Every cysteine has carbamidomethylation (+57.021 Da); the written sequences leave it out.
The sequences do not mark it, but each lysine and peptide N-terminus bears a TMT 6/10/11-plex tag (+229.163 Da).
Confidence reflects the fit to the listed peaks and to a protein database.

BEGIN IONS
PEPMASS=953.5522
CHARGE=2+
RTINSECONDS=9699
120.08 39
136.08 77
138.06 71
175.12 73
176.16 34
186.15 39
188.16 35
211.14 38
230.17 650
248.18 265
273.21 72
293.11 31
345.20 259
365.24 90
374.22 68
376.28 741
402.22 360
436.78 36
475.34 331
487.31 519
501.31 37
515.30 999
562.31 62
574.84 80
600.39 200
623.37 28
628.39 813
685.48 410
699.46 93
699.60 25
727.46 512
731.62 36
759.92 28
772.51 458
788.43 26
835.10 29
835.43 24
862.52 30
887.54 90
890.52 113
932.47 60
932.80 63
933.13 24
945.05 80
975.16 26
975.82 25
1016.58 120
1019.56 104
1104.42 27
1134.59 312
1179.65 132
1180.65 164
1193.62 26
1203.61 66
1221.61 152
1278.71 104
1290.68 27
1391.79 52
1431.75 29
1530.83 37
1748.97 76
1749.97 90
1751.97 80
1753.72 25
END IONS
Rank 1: DGLIVYEDSPLVK 99%
Modifications: only the fixed ones
Bond coverage: 11 of 12
Protein match: von Willebrand factor A domain-containing protein 8 (VWA8, A3KMH1)
Residues: 824-836
Peak labels: y1 376.28, y2 475.34, y4 685.48, y5 772.51, y6 887.54, y7 1016.58, y8 1179.65, y9 1278.71, y10 1391.79, b1 345.20, b2 402.22, b3 515.30, b4 628.39, b5 727.46, b6 890.52, b7 1019.56, b8 1134.59, b9 1221.61, b11 1431.75, b12 1530.83, b9-H2O 1203.61, a2 374.22, a3 487.31, a4 600.39, a5 699.46, a6 862.52, a9 1193.62, int PL 211.14, int YE 293.11, immonium Y 136.08, tag ion 230.17, y8 isotope 1180.65

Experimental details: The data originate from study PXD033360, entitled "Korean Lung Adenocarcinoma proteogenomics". The specimen is from Homo sapiens. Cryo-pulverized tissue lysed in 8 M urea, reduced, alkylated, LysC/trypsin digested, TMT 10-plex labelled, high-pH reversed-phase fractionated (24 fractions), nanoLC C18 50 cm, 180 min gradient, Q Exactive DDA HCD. The sample: material: lung tissue; clinical group: never-smoker lung adenocarcinoma without EGFR or ALK alteration; extract: tryptic peptides, high-pH reversed-phase fraction, global proteome; fraction: 11. Proteins were subjected to digestion with trypsin. Measured on Q Exactive (HCD).